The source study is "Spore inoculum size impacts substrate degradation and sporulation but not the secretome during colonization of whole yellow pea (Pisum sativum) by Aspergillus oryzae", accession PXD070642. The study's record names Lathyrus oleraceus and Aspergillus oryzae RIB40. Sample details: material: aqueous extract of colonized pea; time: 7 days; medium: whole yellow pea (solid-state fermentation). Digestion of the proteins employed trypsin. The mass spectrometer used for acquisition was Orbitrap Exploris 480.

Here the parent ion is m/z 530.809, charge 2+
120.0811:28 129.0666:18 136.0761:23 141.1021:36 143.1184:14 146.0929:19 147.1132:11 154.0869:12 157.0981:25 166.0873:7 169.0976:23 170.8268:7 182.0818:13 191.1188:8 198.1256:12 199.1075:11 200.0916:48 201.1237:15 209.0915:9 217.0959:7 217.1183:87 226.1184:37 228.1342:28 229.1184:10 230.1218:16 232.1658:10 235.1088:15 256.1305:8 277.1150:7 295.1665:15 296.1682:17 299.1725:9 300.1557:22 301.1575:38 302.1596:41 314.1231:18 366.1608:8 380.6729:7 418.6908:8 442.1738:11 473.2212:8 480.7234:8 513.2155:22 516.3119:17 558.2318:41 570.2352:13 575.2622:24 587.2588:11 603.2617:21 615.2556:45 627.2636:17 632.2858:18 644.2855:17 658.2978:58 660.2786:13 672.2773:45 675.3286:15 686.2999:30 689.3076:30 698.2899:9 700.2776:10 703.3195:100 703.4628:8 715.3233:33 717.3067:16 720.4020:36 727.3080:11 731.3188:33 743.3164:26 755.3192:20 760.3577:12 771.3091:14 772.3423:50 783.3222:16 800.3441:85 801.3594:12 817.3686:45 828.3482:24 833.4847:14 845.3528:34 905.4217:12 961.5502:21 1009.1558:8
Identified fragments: 147.1132 [y1 +K] | 516.3119 [y5] | 720.4020 [y7 +GF] | 833.4847 [y8 +L] | 961.5502 [y10 +GA] | 157.0981 [b2 +VG] | 228.1342 [b3 +A] | 120.0811 [F immonium]
Likeliest peptide: VGALGFLAGQK, probability 0.90
PTMs: none | Molecular formula: C49H81N13O13 | Matched intensity: 10% | Bond coverage: 6 of 10 | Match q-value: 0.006 | From protein: Carboxylic ester hydrolase (AO090701000542, Q2U875) | Position in protein: 215-225 | Taxon: Aspergillus oryzae